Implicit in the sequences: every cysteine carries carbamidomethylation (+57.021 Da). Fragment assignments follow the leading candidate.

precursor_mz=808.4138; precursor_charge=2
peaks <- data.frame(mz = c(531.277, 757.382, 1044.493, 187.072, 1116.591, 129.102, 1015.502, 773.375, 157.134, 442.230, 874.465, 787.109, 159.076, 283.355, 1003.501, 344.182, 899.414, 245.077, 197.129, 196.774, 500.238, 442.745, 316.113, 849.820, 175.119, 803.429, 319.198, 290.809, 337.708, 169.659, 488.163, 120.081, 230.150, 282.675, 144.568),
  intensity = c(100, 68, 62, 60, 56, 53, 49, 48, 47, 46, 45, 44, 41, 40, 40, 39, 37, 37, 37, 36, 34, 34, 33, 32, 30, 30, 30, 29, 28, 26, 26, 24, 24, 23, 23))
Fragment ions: 157.134 a2+, 175.119 y1+, 500.238 b5+, 803.429 y6+, 874.465 y7+, 1003.501 y8+, 1116.591 y9+
Candidate peptides: {"ALDEALEAKEELER": "90%"}
Modifications: none; Molecular formula: C68H114N18O27; Error: +1.8 ppm; Intensity explained: 20%; Backbone bonds with an ion: 5 of 13; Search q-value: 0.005; Protein: Myosin-10 (LOC127356306, A0A8C4I0B1); Location: 1522-1535; Species: Dicentrarchus labrax

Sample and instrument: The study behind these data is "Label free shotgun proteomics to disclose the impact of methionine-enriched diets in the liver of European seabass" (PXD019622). The material is from Dicentrarchus labrax. Experimental condition: material: liver; time: 85 days of feeding. The peptides result from digestion with trypsin. MS used: Q Exactive.